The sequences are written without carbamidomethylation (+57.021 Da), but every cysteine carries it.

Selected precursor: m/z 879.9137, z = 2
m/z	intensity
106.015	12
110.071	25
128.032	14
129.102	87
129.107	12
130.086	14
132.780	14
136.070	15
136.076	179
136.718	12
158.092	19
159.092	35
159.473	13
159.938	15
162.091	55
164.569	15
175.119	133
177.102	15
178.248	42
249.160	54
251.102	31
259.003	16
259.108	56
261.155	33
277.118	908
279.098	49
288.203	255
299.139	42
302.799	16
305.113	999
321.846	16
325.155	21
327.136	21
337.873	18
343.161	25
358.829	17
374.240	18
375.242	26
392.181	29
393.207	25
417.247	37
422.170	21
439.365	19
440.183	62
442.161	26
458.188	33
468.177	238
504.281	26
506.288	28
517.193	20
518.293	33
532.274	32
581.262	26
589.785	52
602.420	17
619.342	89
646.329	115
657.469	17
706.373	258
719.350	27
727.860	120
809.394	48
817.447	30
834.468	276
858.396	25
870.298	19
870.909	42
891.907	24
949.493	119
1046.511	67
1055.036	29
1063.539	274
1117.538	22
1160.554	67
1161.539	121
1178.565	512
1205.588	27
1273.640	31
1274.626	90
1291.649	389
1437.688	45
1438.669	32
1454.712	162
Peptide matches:
  (+26)-DYYLDNDKSTTEIR	0.90
Mods: an acetaldehyde adduct on the N-terminus | Monoisotopic mass: 1757.8108 Da | Precursor mass error: +1.2 ppm | Explained intensity: 84% | Bonds covered: 13 of 13 | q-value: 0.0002 | Order not shown by the fragments: none
Ion assignments:
mz,ion
305.113,b2
277.118,a2
1178.565,y10
1291.649,y11
834.468,y7
1063.539,y9
706.373,y6
288.203,y2
468.177,b3
136.076,Imm-Y
1454.712,y12
175.119,y1
1161.539,y10-NH3
727.860,y12 2+
949.493,y8
646.329,y11 2+
1274.626,y11-NH3
619.342,y5
1046.511,y9-NH3
1160.554,y10-H2O
440.183,a3
589.785,y10 2+
809.394,y13 2+
1437.688,y12-NH3
299.139,internal-YY-CO
870.909,prec-H2O 2+
417.247,y3
518.293,y4
458.188,internal-LDND
532.274,y9 2+
1273.640,y11-H2O
817.447,y7-NH3
392.181,internal-YLD
719.350,y12-NH3 2+
581.262,b4
343.161,internal-LDN
327.136,internal-YY
158.092,y1-NH3

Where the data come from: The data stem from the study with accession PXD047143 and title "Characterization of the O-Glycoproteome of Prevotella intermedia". Species: Prevotella intermedia ATCC 25611 = DSM 20706. Sample details: strain: ATCC 25611. The peptides come from proteins digested with trypsin. Acquisition was done on Orbitrap Fusion Lumos.